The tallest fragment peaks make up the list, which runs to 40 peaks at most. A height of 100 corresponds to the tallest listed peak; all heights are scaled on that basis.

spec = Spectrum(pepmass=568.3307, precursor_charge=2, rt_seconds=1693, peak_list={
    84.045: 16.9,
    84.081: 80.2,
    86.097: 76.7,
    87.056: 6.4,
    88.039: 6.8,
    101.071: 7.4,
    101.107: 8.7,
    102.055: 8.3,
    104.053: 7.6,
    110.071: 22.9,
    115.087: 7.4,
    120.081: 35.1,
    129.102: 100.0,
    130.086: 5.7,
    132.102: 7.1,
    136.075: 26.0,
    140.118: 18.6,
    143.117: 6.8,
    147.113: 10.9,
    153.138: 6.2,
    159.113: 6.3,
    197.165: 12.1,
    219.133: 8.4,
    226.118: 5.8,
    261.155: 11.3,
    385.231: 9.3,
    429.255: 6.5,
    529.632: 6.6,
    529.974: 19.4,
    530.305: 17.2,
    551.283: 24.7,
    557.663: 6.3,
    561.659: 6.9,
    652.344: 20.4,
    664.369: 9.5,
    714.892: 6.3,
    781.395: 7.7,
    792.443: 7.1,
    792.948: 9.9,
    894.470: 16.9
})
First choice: KLIEPFFNK
ID confidence: 99%
Elemental formula: C56H86N12O13 | Theoretical neutral mass: 1134.6437 Da | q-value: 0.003 | Protein: Poly(A)-specific ribonuclease PARN (PARN, O95453) | Neutral mass: 1134.647 Da | Order taken from the database: K1-L2, I3-E4, P5-F7
Peak identities: {"147.113": "y1", "261.155": "y2", "652.344": "y5", "894.470": "y7", "129.102": "y1-H2O", "130.086": "y1-NH3", "101.107": "a1", "84.045": "immonium E-H2O", "84.081": "immonium K-NH3", "86.097": "immonium L/I", "87.056": "immonium N", "102.055": "immonium E", "120.081": "immonium F"}

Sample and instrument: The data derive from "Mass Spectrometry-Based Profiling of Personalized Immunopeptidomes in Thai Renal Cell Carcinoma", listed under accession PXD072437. The sample was prepared from Homo sapiens. Conditions of this sample: material: kidney tumour tissue; clinical group: renal cell carcinoma; extract: HLA class I immunopeptides (W6/32 immunoprecipitation); fraction: 5. Digestion protocol: none (no protease). The mass spectrometer used for acquisition was Q Exactive HF.